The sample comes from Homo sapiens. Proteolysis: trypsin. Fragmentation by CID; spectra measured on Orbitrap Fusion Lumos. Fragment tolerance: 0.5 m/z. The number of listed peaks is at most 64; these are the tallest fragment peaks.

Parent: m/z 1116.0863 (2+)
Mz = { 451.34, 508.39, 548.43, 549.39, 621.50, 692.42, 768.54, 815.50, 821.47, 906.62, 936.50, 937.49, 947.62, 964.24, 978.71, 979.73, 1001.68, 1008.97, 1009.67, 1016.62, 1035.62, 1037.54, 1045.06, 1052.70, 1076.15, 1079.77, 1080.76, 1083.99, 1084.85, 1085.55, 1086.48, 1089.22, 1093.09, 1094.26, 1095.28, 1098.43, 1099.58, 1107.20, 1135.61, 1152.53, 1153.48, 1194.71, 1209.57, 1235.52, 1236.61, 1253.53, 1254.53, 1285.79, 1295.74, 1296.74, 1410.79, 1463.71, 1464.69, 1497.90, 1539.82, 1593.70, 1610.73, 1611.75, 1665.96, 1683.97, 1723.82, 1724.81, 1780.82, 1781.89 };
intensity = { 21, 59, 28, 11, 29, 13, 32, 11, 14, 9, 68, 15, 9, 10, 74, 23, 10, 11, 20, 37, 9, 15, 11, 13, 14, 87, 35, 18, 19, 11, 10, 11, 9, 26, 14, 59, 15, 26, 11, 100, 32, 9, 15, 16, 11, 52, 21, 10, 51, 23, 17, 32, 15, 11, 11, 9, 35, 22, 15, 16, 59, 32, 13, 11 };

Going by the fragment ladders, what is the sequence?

The precursor m/z of 1116.0863 at charge 2+ translates to a neutral mass of 2230.158 Da.

y ladder as read from the C-terminus, with water plus a proton (19.018) as the base:
y1 451.34: +432.32 = K(+304.21)
y2 508.39: +57.05 = G
y3 621.50: +113.11 = L/I
y4 768.54: +147.04 = F
y6 978.71: +210.17 = a mass that would fit L/I + P
y7 1079.77: +101.06 = T
y8 1194.71: +114.94 = D
y9 1295.74: +101.03 = T
y10 1410.79: +115.05 = D
y11 1539.82: +129.03 = E
Mass difference, last y ion to MH+: 691.35 = a stretch that the mass alone does not identify

The b ions, taken from the N-terminus, build up from a proton (1.007):
b ion 692.42: +691.41 = a stretch that the mass alone does not identify
b ion 821.47: +129.05 = E
b ion 936.50: +115.03 = D
b ion 1037.54: +101.04 = T
b ion 1152.53: +114.99 = D
b ion 1253.53: +101.00 = T
b ion 1463.71: +210.18 = a mass that would fit L/I + P
b ion 1610.73: +147.02 = F
b ion 1723.82: +113.09 = L/I
b ion 1780.82: +57.00 = G
From the end of the b ladder to the whole peptide (MH+, less water): 432.33 = K(+304.21)

Combined: (691.41 Da)EDTDT(210.18 Da)FLGK[TMTpro]. These steps give only the mass of each gap. Each L may be isoleucine.

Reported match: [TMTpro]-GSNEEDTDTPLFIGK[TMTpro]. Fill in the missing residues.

691.41 Da is [TMTpro]-GSNE, whose residues add up to 691.346.
210.18 Da is PL, whose residues add up to 210.137.
The whole peptide comes to 2230.161 Da, against 2230.158 measured.

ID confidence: 0.99
Interpreted peaks: 1152.53: b8, 1079.77: y7, 978.71: y6, 936.50: b6, 1723.82: b13, 508.39: y2, 1253.53: b9, 1295.74: y9, 1610.73: b12, 1080.76: y7 isotope, 1463.71: b11, 1724.81: b13 isotope, 1153.48: b8 isotope, 768.54: y4, 621.50: y3, 1107.20: precursor-18(2+), 979.73: y6 isotope, 1296.74: y9 isotope, 1611.75: b12 isotope, 451.34: y1, 1254.53: b9 isotope, 1410.79: y10, 1235.52: b9-18, 1464.69: b11 isotope, 1037.54: b7, 937.49: b6 isotope, 821.47: b5, 692.42: b4, 1780.82: b14, 1236.61: b9-18 isotope, 1539.82: y11, 1781.89: b14 isotope, 1194.71: y8, 1593.70: b12-17